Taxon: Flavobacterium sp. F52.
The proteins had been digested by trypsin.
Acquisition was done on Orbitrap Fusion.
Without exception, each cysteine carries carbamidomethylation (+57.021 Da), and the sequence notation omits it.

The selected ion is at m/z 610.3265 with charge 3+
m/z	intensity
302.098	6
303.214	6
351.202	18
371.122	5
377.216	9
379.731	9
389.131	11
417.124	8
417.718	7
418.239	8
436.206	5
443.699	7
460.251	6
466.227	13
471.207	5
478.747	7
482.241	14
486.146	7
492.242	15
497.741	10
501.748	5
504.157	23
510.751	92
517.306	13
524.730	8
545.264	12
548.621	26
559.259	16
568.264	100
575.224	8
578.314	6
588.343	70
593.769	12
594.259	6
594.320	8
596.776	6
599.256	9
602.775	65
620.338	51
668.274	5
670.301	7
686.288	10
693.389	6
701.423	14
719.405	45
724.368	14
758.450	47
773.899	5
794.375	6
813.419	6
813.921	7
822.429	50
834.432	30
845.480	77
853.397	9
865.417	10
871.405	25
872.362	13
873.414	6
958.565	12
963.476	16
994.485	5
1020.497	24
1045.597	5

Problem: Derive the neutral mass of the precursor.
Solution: The expression (m/z − 1.00728) × 3 evaluates to 1827.958 Da.

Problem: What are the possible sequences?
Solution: GKPVCNQSISGIAVDRK
Probability: 99%

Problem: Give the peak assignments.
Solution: y2 (303.214) | y7++ (379.731) | y3 (418.239) | b8++ (436.206) | y4 (517.306) | y15+++ (548.621) | y5 (588.343) | int PVCNQ (599.256) | int PVCNQS (686.288) | y6 (701.423) | y13++ (724.368) | y7 (758.450) | y14++ (773.899) | y15-H2O++ (813.419) | y15-NH3++ (813.921) | y15++ (822.429) | y8 (845.480) | b8-H2O (853.397) | b8 (871.405) | y9 (958.565) | y10 (1045.597)